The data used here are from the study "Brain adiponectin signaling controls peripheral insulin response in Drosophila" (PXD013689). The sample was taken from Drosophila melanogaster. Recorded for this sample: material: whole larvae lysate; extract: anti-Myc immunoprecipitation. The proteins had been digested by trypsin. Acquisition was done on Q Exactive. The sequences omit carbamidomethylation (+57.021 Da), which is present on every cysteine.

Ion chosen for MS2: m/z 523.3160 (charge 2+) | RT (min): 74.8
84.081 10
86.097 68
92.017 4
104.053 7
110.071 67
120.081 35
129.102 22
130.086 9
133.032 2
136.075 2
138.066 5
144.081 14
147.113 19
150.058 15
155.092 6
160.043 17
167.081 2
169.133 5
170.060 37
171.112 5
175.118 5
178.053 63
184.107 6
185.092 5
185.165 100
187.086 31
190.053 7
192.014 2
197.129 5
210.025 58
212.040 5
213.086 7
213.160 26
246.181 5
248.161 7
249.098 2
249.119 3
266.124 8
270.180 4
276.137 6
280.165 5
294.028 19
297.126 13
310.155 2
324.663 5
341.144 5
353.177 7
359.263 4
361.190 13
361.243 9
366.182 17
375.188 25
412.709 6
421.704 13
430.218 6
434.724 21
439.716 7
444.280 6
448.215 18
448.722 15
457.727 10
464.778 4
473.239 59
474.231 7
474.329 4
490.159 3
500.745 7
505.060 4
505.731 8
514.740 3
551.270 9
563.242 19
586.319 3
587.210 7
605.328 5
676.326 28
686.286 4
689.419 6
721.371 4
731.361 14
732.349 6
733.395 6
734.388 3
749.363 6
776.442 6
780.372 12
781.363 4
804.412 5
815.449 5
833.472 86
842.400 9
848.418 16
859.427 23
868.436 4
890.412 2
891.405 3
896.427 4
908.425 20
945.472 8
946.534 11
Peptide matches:
* VLGSSQLLTK [99%]
Monoisotopic mass: 1044.6179 Da
Precursor error: -0.4 ppm
Bonds covered: 7 of 9
Order not shown by the fragments: V1-L2, S5-Q6
Labelled peaks:
147.11 → y1
248.16 → y2
361.24 → y3
474.33 → y4
689.42 → y6
833.47 → y8
213.16 → b2
270.18 → b3
129.10 → y1-H2O
130.09 → y1-NH3
464.78 → y9-H2O++
185.17 → a2
84.08 → immonium K-NH3
86.10 → immonium L/I
Apparently also in the isolation window: VPDQMDIVK, charge 2, m/z 522.77; its peaks: b2 197.13, y2 246.18, y3 359.26, y5 605.33, y6 733.40, y7 848.42, y8 945.47